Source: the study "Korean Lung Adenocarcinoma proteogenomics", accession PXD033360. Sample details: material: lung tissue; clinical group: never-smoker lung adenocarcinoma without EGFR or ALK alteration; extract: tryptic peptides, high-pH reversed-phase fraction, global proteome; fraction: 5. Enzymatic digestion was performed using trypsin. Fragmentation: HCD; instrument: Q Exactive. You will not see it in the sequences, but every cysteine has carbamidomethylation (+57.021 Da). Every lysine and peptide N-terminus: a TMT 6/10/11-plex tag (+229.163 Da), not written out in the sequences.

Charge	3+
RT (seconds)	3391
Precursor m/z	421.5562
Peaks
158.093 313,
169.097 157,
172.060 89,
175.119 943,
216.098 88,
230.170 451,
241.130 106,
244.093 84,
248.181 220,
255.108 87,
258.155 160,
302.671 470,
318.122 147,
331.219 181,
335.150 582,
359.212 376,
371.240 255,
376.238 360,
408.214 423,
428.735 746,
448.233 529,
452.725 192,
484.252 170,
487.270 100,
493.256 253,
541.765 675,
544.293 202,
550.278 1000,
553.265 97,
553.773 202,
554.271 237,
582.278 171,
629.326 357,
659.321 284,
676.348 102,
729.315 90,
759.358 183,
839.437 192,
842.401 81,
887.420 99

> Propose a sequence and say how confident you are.
* EQGDRICR	highly likely

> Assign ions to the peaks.
175.119: y1 | 335.150: y2 | 448.233: y3 | 302.671: y4^2+ | 452.725: y7^2+ | 359.212: b1 | 487.270: b2 | 544.293: b3 | 659.321: b4 | 408.214: b5^2+ | 158.093: y1-17 | 318.122: y2-17 | 759.358: y6-17 | 887.420: y7-17 | 331.219: a1 | 230.170: cleaved tag

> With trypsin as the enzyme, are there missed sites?
1, after R5.